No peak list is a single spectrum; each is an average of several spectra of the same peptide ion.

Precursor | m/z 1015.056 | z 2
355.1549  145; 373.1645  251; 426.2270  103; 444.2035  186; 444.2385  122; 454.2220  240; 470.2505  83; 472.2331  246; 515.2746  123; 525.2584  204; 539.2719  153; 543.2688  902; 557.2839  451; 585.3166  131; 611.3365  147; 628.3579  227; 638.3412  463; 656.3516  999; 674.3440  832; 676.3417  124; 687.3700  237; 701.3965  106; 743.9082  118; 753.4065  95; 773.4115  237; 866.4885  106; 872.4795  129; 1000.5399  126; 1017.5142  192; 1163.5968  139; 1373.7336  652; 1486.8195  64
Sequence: AVDSVALPIYQVVPELGMK (very strong, 99%)
Modifications: none | Theoretical neutral mass: 2028.0965 Da | Share of listed intensity explained: 80% | Bond coverage: 10 of 18
Marked peaks:
| m/z | ion |
|---|---|
| 355.15 | b4-H2O |
| 373.16 | b4 |
| 444.24 | a5 |
| 454.22 | b5-H2O |
| 472.23 | b5 |
| 515.27 | a6 |
| 525.26 | b6-H2O |
| 543.27 | b6 |
| 628.36 | a7 |
| 638.34 | b7-H2O |
| 656.35 | b7 |
| 674.34 | y6 |
| 687.37 | y12 2+ |
| 743.91 | y13 2+ |
| 753.41 | b8 |
| 773.41 | y7 |
| 866.49 | b9 |
| 872.48 | y8 |
| 1000.54 | y9 |
| 1163.60 | y10 |
| 1373.73 | y12 |
| 1486.82 | y13 |

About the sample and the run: Taxon: Zea mays. Fragmentation was carried out by CID.